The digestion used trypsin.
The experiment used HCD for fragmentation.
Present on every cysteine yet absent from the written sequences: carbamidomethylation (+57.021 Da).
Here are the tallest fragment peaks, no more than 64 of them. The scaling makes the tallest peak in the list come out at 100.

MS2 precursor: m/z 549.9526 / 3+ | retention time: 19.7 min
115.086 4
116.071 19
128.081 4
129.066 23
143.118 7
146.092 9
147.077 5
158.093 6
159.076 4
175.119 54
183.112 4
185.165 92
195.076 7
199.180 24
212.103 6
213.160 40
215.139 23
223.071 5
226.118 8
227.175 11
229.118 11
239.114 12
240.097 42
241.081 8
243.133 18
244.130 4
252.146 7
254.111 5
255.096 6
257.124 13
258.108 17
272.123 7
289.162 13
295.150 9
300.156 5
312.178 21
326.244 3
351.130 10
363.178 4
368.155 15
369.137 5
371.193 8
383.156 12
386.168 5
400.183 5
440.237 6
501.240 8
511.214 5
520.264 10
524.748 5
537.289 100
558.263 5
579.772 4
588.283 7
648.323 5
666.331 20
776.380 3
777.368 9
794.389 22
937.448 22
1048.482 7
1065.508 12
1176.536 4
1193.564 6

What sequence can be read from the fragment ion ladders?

Neutral precursor mass: 1646.836 Da, from m/z 549.9526 at charge 3+.

Here is the y series, read from the C-terminus and starting from water plus a proton (19.018):
y1 175.119: +156.101 = R
y2 312.178: +137.059 = H
y3 440.237: +128.059 = Q
y4 537.289: +97.052 = P
y5 666.331: +129.042 = E
y6 794.389: +128.058 = Q
y7 937.448: +143.059 = E(+14.02)
y8 1065.508: +128.060 = Q
y9 1193.564: +128.056 = Q
Taking the last y ion from MH+ leaves 454.28 = a gap, left open

b series, read from the N-terminus, beginning at a proton (1.007):
b2 213.160: +212.153 = tentatively L/I + V, order unknown
b3 326.244: +113.084 = L/I

Across the two ladders, b 326.244 to the complement of y 1193.564: 129.04 = E

The steps fix [212.153]LEQQE(+14.02)QEPQHR, where a mass stands for residues that they leave open. Read L as L or I.

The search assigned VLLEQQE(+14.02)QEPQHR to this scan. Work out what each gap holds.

VL accounts for the 212.153 gap (calc. 212.152).
The whole peptide comes to 1646.838 Da, against 1646.836 measured.

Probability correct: 90%
Assignments: y(1)-17 at 158.093 | y(1) at 175.119 | a(2) at 185.165 | int(LL-28) at 199.180 | b(2) at 213.160 | int(LE-28) at 215.139 | int(PQ) at 226.118 | int(LL) at 227.175 | int(EQ-18) at 240.097 | int(LE) at 243.133 | int(QE(+14.02)-28) at 244.130 | int(QE(+14.02)-18) at 254.111 | int(QQ) at 257.124 | int(EQ) at 258.108 | int(QE(+14.02)) at 272.123 | y(2)-17 at 295.150 | y(2) at 312.178 | b(3) at 326.244 | int(PQH) at 363.178 | int(EQQ-18) at 368.155 | int(LEQ) at 371.193 | int(EQQ) at 386.168 | int(QQE(+14.02)) at 400.183 | y(3) at 440.237 | y(4)-17 at 520.264 | y(8)-17^2 at 524.748 | y(4) at 537.289 | y(9)-18^2 at 588.283 | y(5)-18 at 648.323 | y(5) at 666.331 | y(6)-18 at 776.380 | y(6)-17 at 777.368 | y(6) at 794.389 | y(7) at 937.448 | y(8)-17 at 1048.482 | y(8) at 1065.508 | y(9)-17 at 1176.536 | y(9) at 1193.564